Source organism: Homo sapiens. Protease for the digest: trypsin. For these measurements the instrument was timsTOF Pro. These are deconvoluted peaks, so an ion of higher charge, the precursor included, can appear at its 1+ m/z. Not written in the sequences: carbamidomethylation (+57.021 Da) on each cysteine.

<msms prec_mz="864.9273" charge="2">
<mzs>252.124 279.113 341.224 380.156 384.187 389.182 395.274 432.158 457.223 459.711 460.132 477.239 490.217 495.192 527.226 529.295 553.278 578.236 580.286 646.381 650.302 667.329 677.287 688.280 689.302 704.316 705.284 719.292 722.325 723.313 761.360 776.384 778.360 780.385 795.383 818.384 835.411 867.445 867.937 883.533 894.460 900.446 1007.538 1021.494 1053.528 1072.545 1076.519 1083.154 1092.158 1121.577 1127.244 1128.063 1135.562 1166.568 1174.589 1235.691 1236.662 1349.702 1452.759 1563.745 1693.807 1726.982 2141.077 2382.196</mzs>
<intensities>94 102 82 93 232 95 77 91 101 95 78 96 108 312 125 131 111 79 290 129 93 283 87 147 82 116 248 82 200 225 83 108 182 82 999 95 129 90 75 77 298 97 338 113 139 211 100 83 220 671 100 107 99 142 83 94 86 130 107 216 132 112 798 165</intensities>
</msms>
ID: MFTDLNLVQNFQMK (0.99)
Calculated monoisotopic mass: 1727.8375 Da; Mass error: +1.5 ppm; Intensity explained: 42%; Bond coverage: 9 of 13; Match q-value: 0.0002; Order not fixed by the main ion series: M1-F2, F11-K14
Peak labels: y6 795.383, y9 1121.577, y8 1007.538, b4 495.192, y7 894.460, y5 667.329, b6-NH3 705.284, b6 722.325, y6-NH3 778.360, y11 1349.702, b7 835.411, b6-H2O 704.316, y4 553.278, b2 279.113, internal FTDL 477.239, b7-NH3 818.384, y3-NH3 389.182, y5-NH3 650.302